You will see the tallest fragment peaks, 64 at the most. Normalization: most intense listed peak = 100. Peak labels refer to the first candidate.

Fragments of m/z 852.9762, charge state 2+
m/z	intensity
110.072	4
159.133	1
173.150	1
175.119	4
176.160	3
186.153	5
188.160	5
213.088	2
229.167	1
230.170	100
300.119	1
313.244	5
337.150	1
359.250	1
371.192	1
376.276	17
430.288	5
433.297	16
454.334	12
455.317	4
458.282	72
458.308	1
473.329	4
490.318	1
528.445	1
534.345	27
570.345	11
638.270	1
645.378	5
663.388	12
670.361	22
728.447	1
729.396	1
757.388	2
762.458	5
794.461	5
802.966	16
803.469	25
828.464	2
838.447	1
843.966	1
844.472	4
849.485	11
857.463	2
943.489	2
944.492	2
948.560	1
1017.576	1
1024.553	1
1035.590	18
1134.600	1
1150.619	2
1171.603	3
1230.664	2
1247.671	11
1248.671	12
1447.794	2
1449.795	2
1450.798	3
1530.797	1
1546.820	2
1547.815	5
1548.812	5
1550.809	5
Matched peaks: 376.276 y1, 433.297 y2, 534.345 y3, 663.388 y4, 762.458 y5, 849.485 y6, 948.560 y7, 1035.590 y8, 1150.619 y9, 1247.671 y10, 458.282 b1, 670.361 b3, 757.388 b4, 943.489 b6, 1171.603 b8, 359.250 y1-NH3, 645.378 y4-H2O, 1017.576 y8-H2O, 838.447 b5-H2O, 1024.553 b7-H2O, 430.288 a1, 729.396 a4, 843.966 p-H2O^2+, 213.088 int. PD, 300.119 int. PDS, 230.170 whole tag, 1248.671 y10 M+1
Peptide call: (tmt)-K(succ)PDSVSVETGK(tmt) 90%
Modified residues: a TMT 6/10/11-plex tag on the N-terminus, succinylation on K1 and a TMT 6/10/11-plex tag on K11 | Calculated monoisotopic mass: 1703.9347 Da | Share of listed intensity explained: 70% | Cleavages seen: 10 of 10 | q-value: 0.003 | Species: Mus musculus | Measured neutral mass: 1703.938 Da | Stretches of unproven order: none

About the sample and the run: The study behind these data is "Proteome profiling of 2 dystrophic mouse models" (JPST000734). Sampled organism(s): Mus musculus. Sample conditions: strain: C57BL/6 background; material: tibialis anterior muscle; health: mixed: healthy and Duchenne muscular dystrophy models; multiplexed genotypes: wild type, mdx, mdx52 (3 mice each); fraction: IEF fraction 23. The sample was digested using trypsin. Peptides were fragmented with HCD and the spectra were recorded on Q Exactive.